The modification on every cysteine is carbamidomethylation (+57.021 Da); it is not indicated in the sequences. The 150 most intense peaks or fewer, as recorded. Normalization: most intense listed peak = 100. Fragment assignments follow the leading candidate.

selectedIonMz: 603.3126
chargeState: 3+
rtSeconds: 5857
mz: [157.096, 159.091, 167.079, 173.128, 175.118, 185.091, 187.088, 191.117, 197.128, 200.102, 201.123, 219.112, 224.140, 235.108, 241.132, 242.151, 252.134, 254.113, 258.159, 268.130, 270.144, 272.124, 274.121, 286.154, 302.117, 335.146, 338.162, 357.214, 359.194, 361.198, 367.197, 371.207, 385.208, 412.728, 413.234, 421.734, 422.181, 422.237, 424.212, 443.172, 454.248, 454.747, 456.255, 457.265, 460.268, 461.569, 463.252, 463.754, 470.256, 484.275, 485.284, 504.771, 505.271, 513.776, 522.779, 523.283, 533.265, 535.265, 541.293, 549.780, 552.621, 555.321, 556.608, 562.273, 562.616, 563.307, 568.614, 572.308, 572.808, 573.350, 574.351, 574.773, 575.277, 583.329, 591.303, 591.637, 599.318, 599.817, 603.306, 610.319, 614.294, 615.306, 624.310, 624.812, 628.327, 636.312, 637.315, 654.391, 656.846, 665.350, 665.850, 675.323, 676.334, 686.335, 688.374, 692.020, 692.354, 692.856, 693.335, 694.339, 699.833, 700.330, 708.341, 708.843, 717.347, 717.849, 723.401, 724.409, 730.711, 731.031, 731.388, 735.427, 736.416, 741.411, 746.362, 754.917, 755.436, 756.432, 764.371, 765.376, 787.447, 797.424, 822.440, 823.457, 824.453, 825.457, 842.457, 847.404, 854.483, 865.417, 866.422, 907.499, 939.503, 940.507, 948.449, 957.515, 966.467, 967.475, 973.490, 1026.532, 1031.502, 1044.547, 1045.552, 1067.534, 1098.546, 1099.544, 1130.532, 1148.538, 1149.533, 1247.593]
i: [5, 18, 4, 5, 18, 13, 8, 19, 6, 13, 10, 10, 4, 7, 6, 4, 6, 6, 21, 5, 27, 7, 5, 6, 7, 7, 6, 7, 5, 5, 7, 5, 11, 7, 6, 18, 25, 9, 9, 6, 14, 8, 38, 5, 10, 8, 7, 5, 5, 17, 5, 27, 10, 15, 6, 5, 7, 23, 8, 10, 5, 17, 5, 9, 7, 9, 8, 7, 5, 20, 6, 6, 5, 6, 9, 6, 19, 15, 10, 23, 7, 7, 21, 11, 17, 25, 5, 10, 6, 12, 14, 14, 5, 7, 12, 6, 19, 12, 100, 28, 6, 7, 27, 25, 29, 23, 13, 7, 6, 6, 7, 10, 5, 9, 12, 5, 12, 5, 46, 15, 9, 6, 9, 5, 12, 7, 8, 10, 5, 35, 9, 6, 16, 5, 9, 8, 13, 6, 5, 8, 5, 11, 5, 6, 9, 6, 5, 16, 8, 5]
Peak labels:
y6+ 693.34
y7+ 764.37
y8+ 865.42
y6+ 13C 694.34
y3+ 422.18
y5+ 636.31
y4+ 535.27
b7-H2O+ 610.32
y1+ 175.12
b5+ 484.28
b7+ 628.33
y7+ 13C 765.38
y6-H2O+ 675.32
y9+ 966.47
b2+ 185.09
b8-H2O+ 723.40
b9-H2O+ 824.45
y7-H2O+ 746.36
b4+ 385.21
b11+ 1044.55
internal SL 201.12
precursor+++ 603.31
y8-H2O+ 847.40
y8+ 13C 866.42
b8+ 741.41
y9-H2O+ 948.45
y8-H2O++ 424.21
b6+ 541.29
b11-H2O+ 1026.53
b9+ 842.46
b4-H2O+ 367.20
b9-H2O+ 13C 825.46
b3+ 272.12
b8-H2O+ 13C 724.41
y2+ 335.15
a4+ 357.21
b3-H2O+ 254.11
y9+ 13C 967.48
y6-H2O++ 338.16
internal GSIT 359.19
b5+ 13C 485.28
y5+ 13C 637.32
internal SL-CO 173.13
b11+ 13C 1045.55
a2+ 157.10
b2-H2O+ 167.08
Assignment: PSSLVGSITTTAGTLSCR
Probability correct: 0.99
Calculated mass: 1806.9146 Da
Matched intensity: 39%
Cleavages seen: 16 of 17
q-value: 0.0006
Measured neutral mass: 1806.916 Da
Order taken from the database: P1-S2

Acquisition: In terms of species, the sample is from Arabidopsis thaliana. Proteolytic enzyme: trypsin.